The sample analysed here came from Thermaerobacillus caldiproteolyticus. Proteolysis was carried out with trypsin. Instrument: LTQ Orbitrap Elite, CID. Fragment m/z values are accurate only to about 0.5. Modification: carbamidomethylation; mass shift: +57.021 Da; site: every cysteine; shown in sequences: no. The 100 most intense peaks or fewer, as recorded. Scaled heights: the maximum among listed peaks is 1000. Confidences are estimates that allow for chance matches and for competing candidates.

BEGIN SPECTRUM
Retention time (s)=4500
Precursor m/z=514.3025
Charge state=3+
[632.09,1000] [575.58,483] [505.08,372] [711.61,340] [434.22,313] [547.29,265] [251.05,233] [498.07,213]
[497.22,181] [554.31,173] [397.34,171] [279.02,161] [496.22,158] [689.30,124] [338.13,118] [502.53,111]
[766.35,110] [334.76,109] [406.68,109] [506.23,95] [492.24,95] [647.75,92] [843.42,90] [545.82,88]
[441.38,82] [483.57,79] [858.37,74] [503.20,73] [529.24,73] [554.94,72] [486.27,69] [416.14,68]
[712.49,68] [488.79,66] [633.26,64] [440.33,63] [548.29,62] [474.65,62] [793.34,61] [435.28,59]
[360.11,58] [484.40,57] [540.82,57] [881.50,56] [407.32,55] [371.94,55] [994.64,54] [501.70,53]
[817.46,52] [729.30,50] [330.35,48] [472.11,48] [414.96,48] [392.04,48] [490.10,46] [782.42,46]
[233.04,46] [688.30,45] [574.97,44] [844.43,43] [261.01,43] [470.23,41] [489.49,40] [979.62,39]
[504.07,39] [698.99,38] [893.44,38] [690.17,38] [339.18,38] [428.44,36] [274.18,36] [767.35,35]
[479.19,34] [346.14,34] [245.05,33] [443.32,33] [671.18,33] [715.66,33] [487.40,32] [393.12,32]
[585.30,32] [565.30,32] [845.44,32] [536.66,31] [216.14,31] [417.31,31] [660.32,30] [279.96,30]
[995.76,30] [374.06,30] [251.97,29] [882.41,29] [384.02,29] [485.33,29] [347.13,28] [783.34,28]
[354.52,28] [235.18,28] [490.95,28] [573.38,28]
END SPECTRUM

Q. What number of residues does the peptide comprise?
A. It has 14 residues.

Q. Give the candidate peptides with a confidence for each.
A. KPIIISNDLLGEKT
Reliability: confident

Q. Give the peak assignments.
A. {"434.22": "y4", "441.38": "b8(2+)", "498.07": "b9(2+)", "547.29": "y5", "548.29": "y5+i", "554.31": "b10(2+)", "565.30": "b5", "647.75": "b12(2+)", "660.32": "y6", "711.61": "b13(2+)", "766.35": "b7", "767.35": "b7+i", "881.50": "b8", "882.41": "b8+i", "994.64": "b9", "995.76": "b9+i"}

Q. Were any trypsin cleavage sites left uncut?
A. 1 skipped, after K13.